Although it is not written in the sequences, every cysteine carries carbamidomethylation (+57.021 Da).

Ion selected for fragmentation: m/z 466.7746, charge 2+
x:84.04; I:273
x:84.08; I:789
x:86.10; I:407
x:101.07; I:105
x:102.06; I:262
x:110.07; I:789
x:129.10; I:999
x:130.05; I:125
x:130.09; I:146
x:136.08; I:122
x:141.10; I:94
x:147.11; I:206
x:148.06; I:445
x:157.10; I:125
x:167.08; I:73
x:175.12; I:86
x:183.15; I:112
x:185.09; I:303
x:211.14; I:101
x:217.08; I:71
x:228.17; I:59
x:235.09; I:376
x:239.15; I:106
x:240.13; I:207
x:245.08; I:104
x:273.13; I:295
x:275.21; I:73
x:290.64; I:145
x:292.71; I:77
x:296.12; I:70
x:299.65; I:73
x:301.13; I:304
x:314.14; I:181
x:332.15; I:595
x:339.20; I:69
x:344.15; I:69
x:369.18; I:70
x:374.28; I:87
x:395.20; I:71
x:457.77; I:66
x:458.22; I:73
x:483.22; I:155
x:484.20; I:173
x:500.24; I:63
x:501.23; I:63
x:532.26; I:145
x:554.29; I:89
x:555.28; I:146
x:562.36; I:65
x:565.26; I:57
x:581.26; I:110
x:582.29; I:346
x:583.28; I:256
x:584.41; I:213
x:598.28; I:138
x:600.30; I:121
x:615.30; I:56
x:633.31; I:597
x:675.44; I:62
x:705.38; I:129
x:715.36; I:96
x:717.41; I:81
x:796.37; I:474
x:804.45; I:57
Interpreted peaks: none made
Proposed peptides: unknown
Neutral mass: 931.535 Da

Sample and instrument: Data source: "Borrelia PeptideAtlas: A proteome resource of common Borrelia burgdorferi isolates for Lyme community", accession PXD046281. The biological material was derived from Borreliella burgdorferi. Proteome resource for common Borrelia burgdorferi isolates, built from total proteome, secretome and membrane proteome datasets of laboratory and infective isolates grown under different conditions. These runs cover B31 in stationary phase, surface-biotinylated membrane proteome of B31-5A4, and a high pH fractionated total proteome of B31-5A4. Experimental condition: run type: fraction series; strain: B31-5A4; extract: total proteome, high pH reversed-phase fractionation; fraction: fraction 1.